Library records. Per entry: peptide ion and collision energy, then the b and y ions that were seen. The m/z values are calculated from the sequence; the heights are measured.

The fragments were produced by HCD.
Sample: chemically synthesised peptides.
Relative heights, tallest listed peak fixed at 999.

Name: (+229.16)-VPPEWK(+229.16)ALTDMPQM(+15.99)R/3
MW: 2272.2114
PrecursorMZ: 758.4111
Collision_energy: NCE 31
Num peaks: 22
175.119 90 y1
329.239 999 b1
426.291 30 b2
547.266 30 y4
598.366 80 b6++
633.884 80 b7++
652.387 60 b4
678.306 260 y5
690.426 60 b8++
718.384 20 y10++
740.950 30 b9++
793.333 10 y6
798.464 529 b10++
811.423 50 y11++
863.984 100 b11++
875.945 10 y12++
894.381 20 y7
924.471 30 y13++
972.997 300 y14++
976.539 20 b13++
1050.057 10 b14++
1078.502 20 y9

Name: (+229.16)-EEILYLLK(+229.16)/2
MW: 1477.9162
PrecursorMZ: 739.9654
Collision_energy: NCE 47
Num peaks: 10
359.213 490 b1
376.276 390 y1
488.255 999 b2
489.360 190 y2
601.339 460 b3
602.444 90 y3
714.424 370 b4
765.507 60 y4
877.487 140 b5
990.571 30 b6

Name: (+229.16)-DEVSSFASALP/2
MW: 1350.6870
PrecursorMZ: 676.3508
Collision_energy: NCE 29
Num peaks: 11
116.071 678 y1
229.155 535 y2
345.197 393 b1
474.240 321 b2
573.308 464 b3
660.340 285 b4
747.372 821 b5
894.441 393 b6
965.478 321 b7
1123.547 999 b9
1236.631 321 b10

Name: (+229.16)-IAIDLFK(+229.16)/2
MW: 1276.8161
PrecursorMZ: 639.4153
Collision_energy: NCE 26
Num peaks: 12
343.254 619 b1
376.276 260 y1
414.291 380 b2
523.344 250 y2
527.375 360 b3
636.428 939 y3
642.402 999 b4
751.455 420 y4
755.486 190 b5
864.539 280 y5
902.555 170 b6
935.576 659 y6

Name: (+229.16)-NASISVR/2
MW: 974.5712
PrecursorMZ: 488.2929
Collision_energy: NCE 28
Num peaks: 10
175.119 999 y1
274.187 60 y2
361.219 40 y3
415.250 130 b2
502.282 250 b3
561.336 70 y5
615.366 330 b4
632.373 210 y6
702.398 509 b5
801.467 240 b6

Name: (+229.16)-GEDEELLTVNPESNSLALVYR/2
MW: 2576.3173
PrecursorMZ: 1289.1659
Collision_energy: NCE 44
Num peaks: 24
175.119 280 y1
287.192 140 b1
338.182 90 y2
416.234 210 b2
437.251 60 y3
531.261 899 b3
550.335 40 y4
621.372 80 y5
660.304 440 b4
734.456 50 y6
789.346 999 b5
821.488 60 y7
902.430 579 b6
935.531 30 y8
1015.515 300 b7
1022.563 140 y9
1116.562 100 b8
1215.631 20 b9
1248.658 180 y11
1329.674 60 b10
1362.701 70 y12
1461.770 50 y13
1562.817 60 y14
1675.901 30 y15

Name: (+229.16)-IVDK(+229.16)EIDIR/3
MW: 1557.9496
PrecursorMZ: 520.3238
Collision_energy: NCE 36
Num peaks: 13
175.119 110 y1
288.203 869 y2
343.254 40 b1
442.323 20 b2
457.807 20 b4++
501.811 30 y6++
522.329 100 b5++
557.350 80 b3
578.871 40 b6++
608.859 20 y8++
636.384 999 b7++
692.926 20 b8++
1117.641 50 y7

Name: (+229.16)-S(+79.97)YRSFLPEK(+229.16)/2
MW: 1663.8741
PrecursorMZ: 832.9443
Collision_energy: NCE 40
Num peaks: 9
376.276 589 y1
397.169 20 b1
505.318 60 y2
553.332 30 y7++
602.371 999 y3
634.864 100 y8++
715.455 140 y4
862.524 50 y5
949.556 170 y6

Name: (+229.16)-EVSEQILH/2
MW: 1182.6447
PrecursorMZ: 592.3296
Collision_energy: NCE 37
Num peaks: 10
156.077 599 y1
269.161 130 y2
359.213 90 b1
382.245 10 y3
458.281 130 b2
545.313 130 b3
674.356 390 b4
802.414 999 b5
915.498 310 b6
1028.583 70 b7

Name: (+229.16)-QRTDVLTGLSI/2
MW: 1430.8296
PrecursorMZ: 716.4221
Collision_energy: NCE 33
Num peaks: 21
132.102 70 y1
219.134 410 y2
332.218 20 y3
389.239 10 y4
415.240 100 b5++
471.782 150 b6++
490.287 30 y5
514.330 30 b2
522.306 210 b7++
550.817 999 b8++
607.359 959 b9++
650.875 699 b10++
702.440 20 y7
730.405 150 b4
829.473 70 b5
942.557 140 b6
1043.605 80 b7
1074.615 10 y10
1100.626 230 b8
1213.710 150 b9
1300.742 30 b10

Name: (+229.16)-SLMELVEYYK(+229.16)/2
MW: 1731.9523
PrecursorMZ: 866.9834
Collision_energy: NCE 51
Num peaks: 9
317.202 999 b1
376.276 130 y1
430.286 689 b2
539.339 60 y2
561.327 460 b3
690.369 539 b4
702.402 20 y3
803.453 90 b5
902.522 20 b6

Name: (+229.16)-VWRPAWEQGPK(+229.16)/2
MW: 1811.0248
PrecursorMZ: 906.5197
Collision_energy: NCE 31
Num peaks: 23
329.239 430 b1
376.276 430 y1
473.328 609 y2
515.318 150 b2
530.350 809 y3
577.819 90 b7++
641.848 90 b8++
649.364 150 y9++
658.409 529 y4
670.359 180 b9++
671.419 719 b3
718.885 90 b10++
742.404 170 y10++
787.451 260 y5
839.509 110 b5
973.530 200 y6
1025.588 120 b6
1141.620 999 y8
1154.631 719 b7
1282.689 310 b8
1297.721 100 y9
1339.711 250 b9
1483.801 220 y10